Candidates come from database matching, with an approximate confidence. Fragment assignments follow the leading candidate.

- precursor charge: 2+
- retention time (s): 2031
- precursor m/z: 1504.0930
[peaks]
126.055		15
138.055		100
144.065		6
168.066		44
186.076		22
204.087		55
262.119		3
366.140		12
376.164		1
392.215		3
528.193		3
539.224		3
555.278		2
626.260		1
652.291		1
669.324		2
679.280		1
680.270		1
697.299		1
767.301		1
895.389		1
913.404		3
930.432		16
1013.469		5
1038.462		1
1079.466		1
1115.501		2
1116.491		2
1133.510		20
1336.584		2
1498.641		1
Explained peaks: [(138.06, "oxonium HexNAc fragment"), (144.07, "oxonium HexNAc fragment"), (168.07, "oxonium HexNAc-2H2O"), (186.08, "oxonium HexNAc-H2O"), (204.09, "oxonium HexNAc"), (262.12, "b2"), (366.14, "oxonium HexHexNAc"), (376.16, "b3"), (392.22, "y4"), (528.19, "oxonium Hex2HexNAc"), (539.22, "b4"), (555.28, "y5"), (626.26, "b5"), (652.29, "y6-NH3"), (669.32, "y6"), (679.28, "b6-H2O"), (680.27, "b6-NH3"), (697.30, "b6"), (767.30, "b7-NH3"), (930.43, "Y0"), (1133.51, "Y1"), (1336.58, "Y2"), (1498.64, "Y3")]
Best match: NFNYSASK carrying about 2077 Da of N-glycan of unsettled composition
Chance of being right: 90%
Measured neutral mass: 3006.171 Da

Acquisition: The sample originates from Mus musculus. Tissue proteins digested, glycopeptides enriched and desialylated (sialidase), optionally fractionated on ODS; analysed on monolithic column nanoLC with LTQ Orbitrap Velos, data-dependent HCD. Sample details: material: pancreas. The protease here was trypsin. Which instrument? LTQ Orbitrap Velos.